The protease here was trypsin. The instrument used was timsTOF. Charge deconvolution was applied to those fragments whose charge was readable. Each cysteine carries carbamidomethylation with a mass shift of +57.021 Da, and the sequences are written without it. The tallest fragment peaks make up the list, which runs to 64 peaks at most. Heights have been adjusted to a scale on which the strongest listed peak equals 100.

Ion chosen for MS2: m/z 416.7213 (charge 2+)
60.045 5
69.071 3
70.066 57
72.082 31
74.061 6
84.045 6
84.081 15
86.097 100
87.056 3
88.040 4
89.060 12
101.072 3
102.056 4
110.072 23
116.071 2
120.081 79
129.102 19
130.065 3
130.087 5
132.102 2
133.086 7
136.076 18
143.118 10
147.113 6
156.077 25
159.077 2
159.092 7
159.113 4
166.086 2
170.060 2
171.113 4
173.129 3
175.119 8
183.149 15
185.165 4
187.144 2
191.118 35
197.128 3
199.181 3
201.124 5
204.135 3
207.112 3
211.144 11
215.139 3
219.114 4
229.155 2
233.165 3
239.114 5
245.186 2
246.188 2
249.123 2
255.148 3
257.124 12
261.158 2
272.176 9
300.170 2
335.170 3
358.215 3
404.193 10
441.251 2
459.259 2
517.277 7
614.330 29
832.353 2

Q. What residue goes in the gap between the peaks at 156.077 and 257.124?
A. It works out to 101.047, which fits threonine (T) (residue mass 101.048).

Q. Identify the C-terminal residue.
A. H, that is, histidine.

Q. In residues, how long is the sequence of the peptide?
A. It contains 7 residues.

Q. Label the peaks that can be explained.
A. Imm-P = 70.066 | Imm-T = 74.061 | Imm-L/I = 86.097 | Imm-H = 110.072 | Imm-F = 120.081 | y_1 = 156.077 | int. PL-CO = 183.149 | a_2 = 191.118 | int. PL = 211.144 | b_2 = 219.114 | int. LF-CO = 233.165 | y_2-H2O = 239.114 | int. FT = 249.123 | y_2 = 257.124 | int. LF = 261.158 | int. FPL = 358.215 | y_3 = 404.193 | int. PLFT = 459.259 | y_4 = 517.277 | y_5 = 614.330

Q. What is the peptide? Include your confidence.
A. AFPLFTH [probable, 95%]

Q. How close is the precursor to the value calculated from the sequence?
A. The theoretical value, m/z 416.7212, yields a relative error of +0.1 ppm.

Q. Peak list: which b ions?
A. b2.

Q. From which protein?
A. Probable aminopeptidase NPEPL1 (Npepl1, Q6NSR8), residues 130 to 136.